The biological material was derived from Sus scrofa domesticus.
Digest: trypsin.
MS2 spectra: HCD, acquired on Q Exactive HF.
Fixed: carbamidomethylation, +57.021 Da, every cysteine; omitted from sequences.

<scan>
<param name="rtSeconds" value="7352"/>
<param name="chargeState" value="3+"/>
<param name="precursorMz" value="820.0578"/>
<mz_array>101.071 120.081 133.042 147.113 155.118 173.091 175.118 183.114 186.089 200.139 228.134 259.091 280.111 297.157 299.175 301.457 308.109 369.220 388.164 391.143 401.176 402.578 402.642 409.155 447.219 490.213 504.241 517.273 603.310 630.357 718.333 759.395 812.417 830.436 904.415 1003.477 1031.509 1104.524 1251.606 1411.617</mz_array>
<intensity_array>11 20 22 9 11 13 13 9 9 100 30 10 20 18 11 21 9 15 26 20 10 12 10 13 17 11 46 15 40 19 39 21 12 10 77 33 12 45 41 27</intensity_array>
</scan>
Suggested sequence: LGQLEEELEEEQSNAELLNDR (fairly confident)
Theoretical neutral mass: 2457.1507 Da
Precursor error: +0.4 ppm
Share of listed intensity explained: 11%
Cleavages seen: 6 of 20
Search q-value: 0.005
Neutral mass: 2457.152 Da
Assigned peaks:
mz,ion
101.071,Q immonium
175.118,y1
517.273,y4
630.357,y5
759.395,y6
830.436,y7
1031.509,y9